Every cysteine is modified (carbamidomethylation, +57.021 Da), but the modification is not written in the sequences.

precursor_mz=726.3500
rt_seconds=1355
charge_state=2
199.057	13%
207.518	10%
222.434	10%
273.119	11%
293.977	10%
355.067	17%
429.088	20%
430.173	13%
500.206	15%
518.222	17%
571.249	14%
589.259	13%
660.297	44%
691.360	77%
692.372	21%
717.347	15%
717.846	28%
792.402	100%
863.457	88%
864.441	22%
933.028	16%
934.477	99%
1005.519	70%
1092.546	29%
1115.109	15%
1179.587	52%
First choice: SGQSSAAATPSTTGTK (90%)
Precursor mass error: -3.1 ppm
Bond coverage: 7 of 15
Taxon: Homo sapiens
Measured neutral mass: 1450.685 Da
Stretches of unproven order: S1-Q3, P10-K16
Assigned peaks: y8 (792.40) | y10 (934.48) | y9 (863.46) | y7 (691.36) | y11 (1005.52) | y13 (1179.59) | b8 (660.30) | y12 (1092.55) | p-NH3^2 (717.85) | b6 (518.22) | p-H2O^2 (717.35) | b6-H2O (500.21) | b7-H2O (571.25) | b7 (589.26) | b3 (273.12)

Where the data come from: organism=Homo sapiens. Tandem mass spectra were obtained by HCD.